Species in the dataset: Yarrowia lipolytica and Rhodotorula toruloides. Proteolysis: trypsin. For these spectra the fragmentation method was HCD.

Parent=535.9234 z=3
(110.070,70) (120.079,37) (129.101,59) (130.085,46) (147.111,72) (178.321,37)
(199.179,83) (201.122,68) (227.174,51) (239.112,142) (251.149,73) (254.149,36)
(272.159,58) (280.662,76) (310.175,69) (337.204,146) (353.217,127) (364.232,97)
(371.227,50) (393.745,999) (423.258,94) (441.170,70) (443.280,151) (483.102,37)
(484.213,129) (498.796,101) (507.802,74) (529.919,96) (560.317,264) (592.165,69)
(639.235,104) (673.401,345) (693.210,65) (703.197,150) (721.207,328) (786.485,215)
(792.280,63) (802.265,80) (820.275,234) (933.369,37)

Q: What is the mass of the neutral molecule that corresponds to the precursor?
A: 1604.748 Da = 3 × (m/z − 1.00728).

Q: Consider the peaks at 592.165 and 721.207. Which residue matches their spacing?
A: The step is 129.042; glutamate (E) has residue mass 129.043 and matches it.

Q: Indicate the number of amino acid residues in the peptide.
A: 13 residues.

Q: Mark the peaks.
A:
mz,ion
147.111,y1
310.175,y2
423.258,y3
560.317,y4
280.662,y4^2
673.401,y5
337.204,y5^2
786.485,y6
393.745,y6^2
443.280,y7^2
507.802,y8^2
239.112,b2
441.170,b4
592.165,b5
721.207,b6
820.275,b7
129.101,y1-18
130.085,y1-17
498.796,y8-18^2
703.197,b6-18
802.265,b7-18
693.210,a6
792.280,a7
529.919,p-18^3
199.179,internal IL-28
227.174,internal IL
251.149,internal LH
364.232,internal ILH
483.102,internal SDC[Trioxidation]E
110.070,imm(H)

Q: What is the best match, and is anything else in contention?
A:
1. THSDC[Trioxidation]EVILHLYK 0.90

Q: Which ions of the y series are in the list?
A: y1, y2, y3, y4, y5, y6, y7 and y8.